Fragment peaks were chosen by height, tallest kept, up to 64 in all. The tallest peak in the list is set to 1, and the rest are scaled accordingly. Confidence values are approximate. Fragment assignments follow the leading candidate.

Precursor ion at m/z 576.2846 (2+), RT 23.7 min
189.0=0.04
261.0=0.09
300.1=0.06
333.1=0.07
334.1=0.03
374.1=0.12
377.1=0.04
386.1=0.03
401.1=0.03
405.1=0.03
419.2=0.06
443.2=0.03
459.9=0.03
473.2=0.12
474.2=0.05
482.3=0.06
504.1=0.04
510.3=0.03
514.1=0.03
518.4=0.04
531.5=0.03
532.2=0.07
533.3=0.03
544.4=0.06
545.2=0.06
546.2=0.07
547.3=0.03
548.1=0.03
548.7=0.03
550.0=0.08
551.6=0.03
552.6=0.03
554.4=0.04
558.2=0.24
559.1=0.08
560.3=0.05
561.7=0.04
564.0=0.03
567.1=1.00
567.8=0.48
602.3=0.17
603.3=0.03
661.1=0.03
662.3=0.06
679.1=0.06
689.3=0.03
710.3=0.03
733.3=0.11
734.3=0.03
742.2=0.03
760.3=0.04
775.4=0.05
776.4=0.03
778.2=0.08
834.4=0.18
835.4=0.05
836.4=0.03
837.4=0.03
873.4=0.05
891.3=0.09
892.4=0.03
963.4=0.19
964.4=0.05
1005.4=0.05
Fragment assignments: {"261.0": "y2 +NK", "374.1": "y3 +I", "473.2": "y4 +V", "602.3": "y5 +E", "733.3": "y6 +M", "834.4": "y7 +T", "963.4": "y8 +E", "189.0": "b2 +ST", "419.2": "b4 +ET", "550.0": "b5 +M", "679.1": "b6 +E", "778.2": "b7 +V", "891.3": "b8 +I", "1005.4": "b9 +N", "300.1": "b3-H2O", "401.1": "b4-H2O", "532.2": "b5-H2O", "661.1": "b6-H2O", "760.3": "b7-H2O", "567.1": "parent-H2O(2+)", "474.2": "y4 isotope", "533.3": "b5-H2O isotope", "603.3": "y5 isotope", "734.3": "y6 isotope", "835.4": "y7 isotope", "892.4": "b8 isotope", "964.4": "y8 isotope"}
Best hit: STETMEVINK - 0.99
PTMs: none
Elemental formula: C47H82N12O19S
Monoisotopic mass: 1150.5540 Da
Error: +0.6 ppm
Intensity explained: 58%
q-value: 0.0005
Order not shown by the fragments: S1-T2

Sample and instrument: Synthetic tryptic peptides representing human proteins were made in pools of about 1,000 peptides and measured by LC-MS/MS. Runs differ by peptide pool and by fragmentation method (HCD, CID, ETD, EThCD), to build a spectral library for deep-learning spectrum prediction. Conditions of this sample: run type: standard; material: synthetic tryptic peptide pool. Fragmentation was carried out by CID, with Orbitrap Fusion ETD as the instrument. The fragment scans are low resolution (about ±0.5 m/z). Source: synthetic peptides.